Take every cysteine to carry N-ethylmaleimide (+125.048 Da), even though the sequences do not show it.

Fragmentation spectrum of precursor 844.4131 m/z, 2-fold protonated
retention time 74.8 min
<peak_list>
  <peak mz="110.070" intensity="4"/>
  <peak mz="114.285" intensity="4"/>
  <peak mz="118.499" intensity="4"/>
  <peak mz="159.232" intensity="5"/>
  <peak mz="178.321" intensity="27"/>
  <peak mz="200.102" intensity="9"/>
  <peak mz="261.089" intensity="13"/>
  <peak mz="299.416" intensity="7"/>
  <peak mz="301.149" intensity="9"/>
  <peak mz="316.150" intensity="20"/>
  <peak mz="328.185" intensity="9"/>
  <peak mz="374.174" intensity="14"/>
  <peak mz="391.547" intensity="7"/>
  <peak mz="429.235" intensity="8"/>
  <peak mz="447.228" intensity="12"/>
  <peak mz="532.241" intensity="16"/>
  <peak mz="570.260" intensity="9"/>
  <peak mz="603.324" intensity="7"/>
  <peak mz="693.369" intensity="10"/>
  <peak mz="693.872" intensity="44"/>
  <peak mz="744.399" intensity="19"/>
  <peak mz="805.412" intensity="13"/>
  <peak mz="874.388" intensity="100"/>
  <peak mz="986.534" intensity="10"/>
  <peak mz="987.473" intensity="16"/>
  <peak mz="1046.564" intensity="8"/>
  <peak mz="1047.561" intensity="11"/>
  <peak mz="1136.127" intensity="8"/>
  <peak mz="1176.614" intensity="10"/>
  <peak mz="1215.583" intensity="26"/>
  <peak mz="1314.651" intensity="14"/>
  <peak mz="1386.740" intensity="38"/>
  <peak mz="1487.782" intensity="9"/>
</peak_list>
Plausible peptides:
#1 EMLVDLLPSQGQDDK | good
Molecular formula: C71H118N18O27S | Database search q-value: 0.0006
Annotation:
b2	261.089
LVD internal	328.185
b3	374.174
b5-H2O	570.260
y8	874.388
y9	987.473
y11	1215.583
y12	1314.651

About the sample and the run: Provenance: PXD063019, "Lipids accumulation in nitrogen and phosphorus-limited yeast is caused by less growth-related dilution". Species listed for the study: Yarrowia lipolytica and Rhodotorula toruloides. Sample conditions: strain: IFO0880; material: cells; method: label-free data-dependent acquisition, Orbitrap Fusion Lumos. Protease used: trypsin. Method used for fragmentation: HCD.